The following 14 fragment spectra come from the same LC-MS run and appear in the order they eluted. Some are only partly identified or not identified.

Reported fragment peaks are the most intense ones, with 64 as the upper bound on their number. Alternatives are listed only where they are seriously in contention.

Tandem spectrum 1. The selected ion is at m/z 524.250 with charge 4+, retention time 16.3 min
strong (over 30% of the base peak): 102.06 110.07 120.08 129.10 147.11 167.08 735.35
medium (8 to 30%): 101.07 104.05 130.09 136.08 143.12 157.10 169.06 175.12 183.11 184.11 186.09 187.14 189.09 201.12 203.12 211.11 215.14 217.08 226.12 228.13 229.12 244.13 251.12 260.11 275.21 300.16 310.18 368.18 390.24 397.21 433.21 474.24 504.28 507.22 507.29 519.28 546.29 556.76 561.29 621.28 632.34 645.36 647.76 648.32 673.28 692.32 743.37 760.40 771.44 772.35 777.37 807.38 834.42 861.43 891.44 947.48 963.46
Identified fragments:
147.11: y1
275.21: y2
390.24: y3
519.28: y4
648.32: y5
735.35: y6
368.18: y6^2
834.42: y7
963.46: y8
260.11: b2
129.10: y1-H2O
130.09: y1-NH3
507.22: b9-H2O^2
556.76: b10-H2O^2
621.28: b11-H2O^2
101.07: a1
102.06: E immonium
104.05: M immonium
Call: QMVDKDGQEVEVSEEDKK with an M+1 precursor, probability 99%

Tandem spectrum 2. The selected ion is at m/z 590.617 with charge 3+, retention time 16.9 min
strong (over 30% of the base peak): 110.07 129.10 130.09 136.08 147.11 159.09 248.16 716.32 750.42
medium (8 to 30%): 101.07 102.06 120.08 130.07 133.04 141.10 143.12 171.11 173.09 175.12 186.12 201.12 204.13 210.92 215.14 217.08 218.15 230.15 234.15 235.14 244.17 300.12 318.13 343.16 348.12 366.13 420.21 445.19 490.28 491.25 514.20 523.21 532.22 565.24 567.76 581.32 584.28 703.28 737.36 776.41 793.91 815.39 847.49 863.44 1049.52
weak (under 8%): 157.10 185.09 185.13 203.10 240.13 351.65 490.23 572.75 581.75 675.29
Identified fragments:
147.11: y1
248.16: y2
420.21: y4
491.25: y5
776.41: y8
863.44: y9
1049.52: y10
129.10: y1-H2O
130.09: y1-NH3
230.15: y2-H2O
173.09: y3-H2O^2
300.12: b3-NH3
565.24: b5-H2O
703.28: b6-NH3
351.65: b6-H2O^2
445.19: b7-NH3^2
532.22: b9-NH3^2
581.75: b10-NH3^2
101.07: a1
584.28: prec-H2O^3
318.13: int. STE
343.16: int. VAGD
102.06: E immonium
110.07: H immonium
159.09: W immonium
Call: QSTEHHWSSVVAGDTK with an M+1 precursor, probability 90%

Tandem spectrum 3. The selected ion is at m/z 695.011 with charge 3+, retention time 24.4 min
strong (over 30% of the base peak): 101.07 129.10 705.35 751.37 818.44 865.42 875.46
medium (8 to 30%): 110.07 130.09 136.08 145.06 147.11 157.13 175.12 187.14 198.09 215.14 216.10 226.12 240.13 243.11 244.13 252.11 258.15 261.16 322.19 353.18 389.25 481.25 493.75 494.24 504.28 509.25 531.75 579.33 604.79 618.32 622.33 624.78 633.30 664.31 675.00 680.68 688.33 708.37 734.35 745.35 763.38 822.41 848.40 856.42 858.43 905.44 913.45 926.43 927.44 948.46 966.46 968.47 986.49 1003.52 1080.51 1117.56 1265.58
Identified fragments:
147.11: y1
261.16: y2
389.25: y3
504.28: y4
618.32: y5
705.35: y6
353.18: y6^2
818.44: y7
875.46: y8
1003.52: y9
1117.56: y10
856.42: y15^2
913.45: y16^2
145.06: b1
258.15: b2
509.25: b4
622.33: b5
751.37: b6
865.42: b7
966.46: b8
1080.51: b9
604.79: b10^2
1265.58: b11
633.30: b11^2
129.10: y1-H2O
130.09: y1-NH3
244.13: y2-NH3
688.33: y6-NH3
858.43: y8-NH3
986.49: y9-NH3
493.75: y9-NH3^2
240.13: b2-H2O
734.35: b6-NH3
948.46: b8-H2O
531.75: b9-H2O^2
624.78: b11-NH3^2
481.25: a4
198.09: int. NT-H2O
216.10: int. NT
243.11: int. NQ
252.11: int. NH
101.07: Q immonium
110.07: H immonium
Call: (+43.01)-TINHLENTNQGLSNDKNK, probability 90%

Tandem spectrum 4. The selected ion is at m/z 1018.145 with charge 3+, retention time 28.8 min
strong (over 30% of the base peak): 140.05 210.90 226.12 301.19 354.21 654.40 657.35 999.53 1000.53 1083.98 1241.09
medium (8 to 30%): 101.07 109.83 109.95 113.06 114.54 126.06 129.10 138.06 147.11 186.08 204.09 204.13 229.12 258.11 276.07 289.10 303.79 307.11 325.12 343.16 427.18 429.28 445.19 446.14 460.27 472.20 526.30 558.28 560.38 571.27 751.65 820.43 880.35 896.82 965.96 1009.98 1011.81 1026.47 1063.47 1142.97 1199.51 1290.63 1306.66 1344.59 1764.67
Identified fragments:
147.11: y1
204.13: y2
301.19: y3
429.28: y4
654.40: y6
1306.66: y11
1026.47: y17^2
1083.98: y18^2
1241.09: y21^2
1290.63: y22^2
343.16: b3
472.20: b4
571.27: b5
1344.59: b12
1142.97: b19^2
1199.51: b20^2
129.10: y1-H2O
1011.81: prec-H2O^3
354.21: int. PQK
101.07: Q immonium
Call: VDQEVSVKDNDDHTYSC(+57.02)Q(+0.98)YLPQKPGK with an M+1 precursor, probability 85%; alternatively none of these, probability 15%

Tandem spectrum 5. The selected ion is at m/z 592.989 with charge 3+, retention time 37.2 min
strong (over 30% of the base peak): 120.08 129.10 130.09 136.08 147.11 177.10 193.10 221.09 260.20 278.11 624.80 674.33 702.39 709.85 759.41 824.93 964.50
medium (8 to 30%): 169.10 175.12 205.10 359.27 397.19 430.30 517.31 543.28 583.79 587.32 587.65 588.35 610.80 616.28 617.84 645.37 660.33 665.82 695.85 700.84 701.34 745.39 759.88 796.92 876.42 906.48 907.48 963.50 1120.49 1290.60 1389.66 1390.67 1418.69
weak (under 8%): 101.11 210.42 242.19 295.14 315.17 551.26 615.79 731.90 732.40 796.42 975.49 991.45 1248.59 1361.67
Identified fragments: no assignments
Call: unidentified

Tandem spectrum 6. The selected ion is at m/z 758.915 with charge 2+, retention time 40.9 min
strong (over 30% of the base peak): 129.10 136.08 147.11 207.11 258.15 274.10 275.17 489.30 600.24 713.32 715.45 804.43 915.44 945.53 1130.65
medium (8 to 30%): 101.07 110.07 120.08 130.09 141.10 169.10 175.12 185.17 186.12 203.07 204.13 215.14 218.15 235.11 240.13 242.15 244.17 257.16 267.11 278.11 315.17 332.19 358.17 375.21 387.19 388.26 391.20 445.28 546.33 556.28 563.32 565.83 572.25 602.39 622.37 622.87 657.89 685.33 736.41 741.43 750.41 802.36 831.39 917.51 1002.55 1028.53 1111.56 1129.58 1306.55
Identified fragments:
147.11: y1
275.17: y2
388.26: y3
489.30: y4
602.39: y5
945.53: y8
1130.65: y9
565.83: y9^2
622.37: y10^2
657.89: y11^2
203.07: b2
274.10: b3
387.19: b4
802.36: b7
915.44: b8
1028.53: b9
1129.58: b10
129.10: y1-H2O
130.09: y1-NH3
257.16: y2-H2O
258.15: y2-NH3
1111.56: b10-H2O
556.28: b10-H2O^2
101.07: Q immonium
622.87: y10^2+i
Call: SDALK(+57.02)DDIITLQK, probability 75%; alternatively none of these, probability 25%

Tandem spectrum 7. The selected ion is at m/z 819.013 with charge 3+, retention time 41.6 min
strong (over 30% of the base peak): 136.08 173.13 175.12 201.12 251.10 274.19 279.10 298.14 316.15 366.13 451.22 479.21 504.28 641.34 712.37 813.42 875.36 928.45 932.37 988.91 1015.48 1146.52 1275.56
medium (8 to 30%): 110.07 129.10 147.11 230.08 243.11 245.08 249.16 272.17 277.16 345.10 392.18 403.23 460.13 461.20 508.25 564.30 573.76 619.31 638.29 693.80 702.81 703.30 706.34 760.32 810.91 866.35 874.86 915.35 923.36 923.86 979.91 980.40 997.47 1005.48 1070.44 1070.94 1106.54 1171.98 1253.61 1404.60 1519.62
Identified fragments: no assignments
Call: no confident match

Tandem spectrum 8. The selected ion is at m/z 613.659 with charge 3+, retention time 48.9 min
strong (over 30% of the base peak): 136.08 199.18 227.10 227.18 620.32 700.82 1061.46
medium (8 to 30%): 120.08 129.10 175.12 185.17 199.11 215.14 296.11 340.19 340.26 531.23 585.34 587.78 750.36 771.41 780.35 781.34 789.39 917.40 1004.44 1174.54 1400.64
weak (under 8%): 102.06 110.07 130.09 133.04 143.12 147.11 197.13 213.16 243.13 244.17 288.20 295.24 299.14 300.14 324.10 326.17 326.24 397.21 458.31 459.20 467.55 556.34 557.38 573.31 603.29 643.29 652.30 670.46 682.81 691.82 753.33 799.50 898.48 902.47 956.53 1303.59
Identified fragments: no assignments
Call: no reliable match

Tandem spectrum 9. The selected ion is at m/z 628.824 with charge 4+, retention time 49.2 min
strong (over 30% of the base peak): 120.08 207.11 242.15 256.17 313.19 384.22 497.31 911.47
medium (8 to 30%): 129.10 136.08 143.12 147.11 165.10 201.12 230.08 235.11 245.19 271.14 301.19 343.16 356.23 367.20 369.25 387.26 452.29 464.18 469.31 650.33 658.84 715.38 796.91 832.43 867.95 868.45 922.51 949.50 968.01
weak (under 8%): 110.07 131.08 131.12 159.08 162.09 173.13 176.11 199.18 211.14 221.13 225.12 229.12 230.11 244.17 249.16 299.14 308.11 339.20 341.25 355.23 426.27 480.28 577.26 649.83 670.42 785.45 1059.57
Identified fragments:
147.11: y1
244.17: y2
301.19: y3
670.42: y6
785.45: y7
922.51: y8
1059.57: y9
658.84: y11^2
715.38: y12^2
796.91: y13^2
832.43: y14^2
867.95: y15^2
911.47: y16^2
968.01: y17^2
235.11: b2
464.18: b4
577.26: b5
129.10: y1-H2O
384.22: y7-H2O^2
649.83: y11-H2O^2
650.33: y11-NH3^2
207.11: a2
131.08: int. SA-CO
159.08: int. SA
173.13: int. IS-CO
201.12: int. IS
229.12: int. DL
230.08: int. ND
230.11: int. SAA
242.15: int. IQ
343.16: int. NDL
110.07: H immonium
120.08: F immonium
136.08: Y immonium
868.45: y15^2+i
Call: SFNDLISAAYIQEHHDQLKGPK with an M+1 precursor, probability 99%

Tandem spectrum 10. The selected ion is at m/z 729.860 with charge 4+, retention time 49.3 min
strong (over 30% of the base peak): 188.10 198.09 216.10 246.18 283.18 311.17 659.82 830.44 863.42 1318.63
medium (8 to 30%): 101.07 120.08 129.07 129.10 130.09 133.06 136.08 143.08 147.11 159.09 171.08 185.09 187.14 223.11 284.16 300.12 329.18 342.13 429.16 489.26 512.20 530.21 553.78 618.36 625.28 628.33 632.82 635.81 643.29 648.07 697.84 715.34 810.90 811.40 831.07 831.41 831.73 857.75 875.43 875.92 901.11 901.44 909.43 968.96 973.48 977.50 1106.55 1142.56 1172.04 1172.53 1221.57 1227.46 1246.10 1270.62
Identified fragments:
147.11: y1
246.18: y2
618.36: y5
830.44: y7
977.50: y8
489.26: y8^2
1106.55: y9
553.78: y9^2
1221.57: y10
1318.63: y11
659.82: y11^2
909.43: y15^2
973.48: y16^2
1246.10: y21^2
831.07: y21^3
863.42: y22^3
901.11: y23^3
216.10: b2
329.18: b3
129.10: y1-H2O
130.09: y1-NH3
715.34: y12-NH3^2
198.09: b2-H2O
311.17: b3-H2O
188.10: a2
185.09: int. PS
300.12: int. PSD
342.13: int. PDE
429.16: int. PSDE
530.21: int. PSDET
643.29: int. PSDETI
101.07: Q immonium
120.08: F immonium
901.44: y23^3+i
Call: NTLPSDETIKQ(+0.98)ELQPDEFPDRSEVK, probability 50%; alternatively NTLPSDETIKQELQ(+0.98)PDEFPDRSEVK, probability 45%

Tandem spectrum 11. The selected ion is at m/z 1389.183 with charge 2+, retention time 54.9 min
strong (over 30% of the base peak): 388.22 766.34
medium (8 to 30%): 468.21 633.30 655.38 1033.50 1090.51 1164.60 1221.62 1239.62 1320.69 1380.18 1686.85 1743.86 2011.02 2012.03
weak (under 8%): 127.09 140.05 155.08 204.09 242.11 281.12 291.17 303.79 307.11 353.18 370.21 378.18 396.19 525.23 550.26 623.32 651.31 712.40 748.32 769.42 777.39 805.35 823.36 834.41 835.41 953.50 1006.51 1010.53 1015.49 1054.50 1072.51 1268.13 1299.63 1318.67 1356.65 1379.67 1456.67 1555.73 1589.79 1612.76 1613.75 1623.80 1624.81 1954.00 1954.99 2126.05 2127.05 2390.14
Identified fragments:
291.17: y3
388.22: y4
655.38: y7
712.40: y8
769.42: y9
953.50: y11
1010.53: y12
1164.60: y14
1221.62: y15
1320.69: y16
1589.79: y19
1686.85: y20
1743.86: y21
1954.00: y23
2011.02: y24
155.08: b2
242.11: b3
396.19: b5
1613.75: b19
2390.14: b29
370.21: y4-H2O
835.41: y20-NH3^2
281.12: b4-H2O
378.18: b5-H2O
127.09: a2
1380.18: prec-H2O^2
2012.03: y24+i
Call: GPSGPP(+15.99)GSNGPLGPPGDVGPGGPSGGPGLPGSK, probability 30%; alternatively GPSGPP(+15.99)GSNGPLGPPGDVGPGGPSGGPGIPGSK, probability 30%; alternatively none of these, probability 40%

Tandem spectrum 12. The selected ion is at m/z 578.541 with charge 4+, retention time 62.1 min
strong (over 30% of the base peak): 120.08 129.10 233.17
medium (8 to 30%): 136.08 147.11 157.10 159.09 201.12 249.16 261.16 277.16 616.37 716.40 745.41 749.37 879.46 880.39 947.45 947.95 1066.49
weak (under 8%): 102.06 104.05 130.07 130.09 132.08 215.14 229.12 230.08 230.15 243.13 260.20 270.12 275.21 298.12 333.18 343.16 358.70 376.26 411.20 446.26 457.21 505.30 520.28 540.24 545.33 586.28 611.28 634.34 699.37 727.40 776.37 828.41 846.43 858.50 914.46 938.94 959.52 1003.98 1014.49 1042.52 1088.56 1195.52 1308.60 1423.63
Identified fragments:
147.11: y1
275.21: y2
376.26: y3
505.30: y4
634.34: y5
749.37: y6
880.39: y7
1066.49: y8
1195.52: y9
1308.60: y10
1423.63: y11
776.37: y12^2
947.45: y15^2
1003.98: y16^2
157.10: b2
130.09: y1-NH3
938.94: y15-NH3^2
129.10: a2
201.12: int. ID-CO
215.14: int. IE-CO
229.12: int. ID
230.08: int. DN
230.15: int. TK
233.17: int. FI-CO
243.13: int. IE
261.16: int. FI
343.16: int. IDN
102.06: E immonium
104.05: M immonium
120.08: F immonium
159.09: W immonium
947.95: y15^2+i
Call: GVFIDNLKDIEWMDEETKK with an M+1 precursor, probability 99%

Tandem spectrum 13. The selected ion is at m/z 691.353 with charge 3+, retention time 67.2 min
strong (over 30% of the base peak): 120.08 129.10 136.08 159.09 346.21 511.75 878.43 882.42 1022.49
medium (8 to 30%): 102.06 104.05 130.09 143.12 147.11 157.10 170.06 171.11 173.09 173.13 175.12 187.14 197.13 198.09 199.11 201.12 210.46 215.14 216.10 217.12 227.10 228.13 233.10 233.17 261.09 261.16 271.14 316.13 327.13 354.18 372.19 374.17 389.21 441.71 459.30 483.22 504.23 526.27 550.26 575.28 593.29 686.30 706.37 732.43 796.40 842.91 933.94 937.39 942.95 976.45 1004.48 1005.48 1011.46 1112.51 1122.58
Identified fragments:
147.11: y1
550.26: y4
796.40: y6
1022.49: y8
511.75: y8^2
201.12: b2
593.29: b6
706.37: b7
129.10: y1-H2O
130.09: y1-NH3
1004.48: y8-H2O
575.28: b6-H2O
173.13: a2
374.17: int. PEF
102.06: E immonium
120.08: F immonium
159.09: W immonium
Call: LSSTGFIASSVPEFVNSW(+15.99)K, probability 40%; alternatively none of these, probability 60%

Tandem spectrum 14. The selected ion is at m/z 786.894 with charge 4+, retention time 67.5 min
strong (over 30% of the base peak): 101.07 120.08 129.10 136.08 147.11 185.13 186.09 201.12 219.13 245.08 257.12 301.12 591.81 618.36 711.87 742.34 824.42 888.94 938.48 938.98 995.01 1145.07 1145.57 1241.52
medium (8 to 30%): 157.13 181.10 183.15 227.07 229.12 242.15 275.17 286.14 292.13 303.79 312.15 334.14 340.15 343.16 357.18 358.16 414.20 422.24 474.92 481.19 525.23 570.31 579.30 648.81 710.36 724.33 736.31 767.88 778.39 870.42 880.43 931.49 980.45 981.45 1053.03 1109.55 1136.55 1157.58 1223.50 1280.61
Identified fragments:
147.11: y1
275.17: y2
422.24: y3
618.36: y5
778.39: y6
1157.58: y9
579.30: y9^2
710.36: y11^2
767.88: y12^2
824.42: y13^2
888.94: y14^2
938.48: y15^2
995.01: y16^2
1109.55: y18^2
1145.07: y19^2
245.08: b2
358.16: b3
742.34: b7
129.10: y1-H2O
880.43: y14-NH3^2
1136.55: y19-NH3^2
227.07: b2-H2O
340.15: b3-H2O
525.23: b5-H2O
724.33: b7-H2O
157.13: int. AI-CO
185.13: int. AI
186.09: int. QG
201.12: int. DL-CO
229.12: int. DL
242.15: int. LQ
257.12: int. GQA
301.12: int. AND
343.16: int. NDI
357.18: int. DLQ
414.20: int. DLQG
101.07: Q immonium
120.08: F immonium
136.08: Y immonium
938.98: y15^2+i
1145.57: y19^2+i
Call: EDLQGQAIANDIVELDYVKNHC(+57.02)PVFQK with an M+1 precursor, probability 99%

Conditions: The sample originates from Actinia fragacea. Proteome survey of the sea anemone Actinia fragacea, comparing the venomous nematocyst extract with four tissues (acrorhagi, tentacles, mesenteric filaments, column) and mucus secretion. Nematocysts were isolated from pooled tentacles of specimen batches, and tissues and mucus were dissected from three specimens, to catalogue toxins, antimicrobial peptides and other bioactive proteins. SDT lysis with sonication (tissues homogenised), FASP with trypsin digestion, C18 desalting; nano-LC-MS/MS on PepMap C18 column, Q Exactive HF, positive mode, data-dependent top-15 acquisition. Conditions of this sample: extract: SDT buffer protein extract, trypsin digest. The protease here was trypsin. The spectra come from Q Exactive HF, and fragmentation was by HCD.